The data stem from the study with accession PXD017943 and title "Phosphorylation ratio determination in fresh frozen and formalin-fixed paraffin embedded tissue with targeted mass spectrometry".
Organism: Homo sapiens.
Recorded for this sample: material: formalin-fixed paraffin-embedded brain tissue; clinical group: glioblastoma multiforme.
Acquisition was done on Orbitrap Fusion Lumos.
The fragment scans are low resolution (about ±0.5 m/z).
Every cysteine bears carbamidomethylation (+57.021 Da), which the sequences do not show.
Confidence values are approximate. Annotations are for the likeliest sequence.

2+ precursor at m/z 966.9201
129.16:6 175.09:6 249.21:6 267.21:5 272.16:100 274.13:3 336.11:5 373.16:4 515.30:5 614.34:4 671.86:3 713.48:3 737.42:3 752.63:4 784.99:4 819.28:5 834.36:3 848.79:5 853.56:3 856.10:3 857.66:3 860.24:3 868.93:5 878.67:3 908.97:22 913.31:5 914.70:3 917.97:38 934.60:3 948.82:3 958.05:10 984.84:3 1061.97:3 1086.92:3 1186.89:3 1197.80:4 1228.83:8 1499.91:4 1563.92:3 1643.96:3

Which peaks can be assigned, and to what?
y1 at 175.09, b2-H2O at 249.21, b2 at 267.21, y2 at 272.16, b3-H3PO4 at 336.11, y5 at 515.30, y6 at 614.34, y7 at 713.48, y15-H3PO4 2+ at 784.99, b7 at 834.36, y16-H3PO4 2+ at 853.56, parent-H3PO4 2+ at 917.97, parent-H2O 2+ at 958.05, y14 at 1499.91, b15-H3PO4 at 1563.92

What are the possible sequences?
EHS[Phospho]PSESEKEVVGADPR (high)

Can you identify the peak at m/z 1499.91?
m/z 1499.91, ion y14, the last 14 residues (PSESEKEVVGADPR), charge 1+.

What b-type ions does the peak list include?
b2 and b7.

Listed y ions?
y1, y2, y5, y6, y7 and y14.

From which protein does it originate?
Transcriptional repressor NF-X1 (NFX1, Q12986), residues 148 to 164.